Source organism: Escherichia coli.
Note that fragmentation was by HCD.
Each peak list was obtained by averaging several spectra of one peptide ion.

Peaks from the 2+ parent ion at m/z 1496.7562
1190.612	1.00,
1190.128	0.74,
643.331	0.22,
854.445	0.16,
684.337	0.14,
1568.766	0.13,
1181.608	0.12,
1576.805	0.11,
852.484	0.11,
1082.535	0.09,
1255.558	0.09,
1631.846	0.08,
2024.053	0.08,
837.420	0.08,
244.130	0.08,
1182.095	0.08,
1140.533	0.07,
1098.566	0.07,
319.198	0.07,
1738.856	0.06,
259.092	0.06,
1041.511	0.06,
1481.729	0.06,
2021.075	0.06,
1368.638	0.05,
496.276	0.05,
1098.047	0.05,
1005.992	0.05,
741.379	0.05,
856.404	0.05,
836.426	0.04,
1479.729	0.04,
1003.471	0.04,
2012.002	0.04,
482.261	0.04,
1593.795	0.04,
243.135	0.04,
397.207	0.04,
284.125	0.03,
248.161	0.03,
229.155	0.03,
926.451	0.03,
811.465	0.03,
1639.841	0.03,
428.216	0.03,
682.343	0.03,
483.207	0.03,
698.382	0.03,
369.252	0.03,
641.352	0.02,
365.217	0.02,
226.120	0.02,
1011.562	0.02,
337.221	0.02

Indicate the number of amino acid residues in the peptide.
28 residues in total.

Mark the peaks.
y2 248.161
y3 319.198
int ALLA 369.252
y4 482.261
y7 741.379
y8 856.404
y9 1003.471
y19++ 1005.992
y20++ 1041.511
y21++ 1098.047
y21++ isotope 1098.566
y10 1140.533
y23-NH3++ 1181.608
y23-NH3++ isotope 1182.095
y11 1255.558
y12 1368.638
y13 1481.729
y14 1568.766
y16 1738.856

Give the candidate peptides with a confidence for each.
E(-18.01)STWKALLAGQSGISLIDHFDTSAYATK
Posterior probability: 0.99
Other possibilities: none close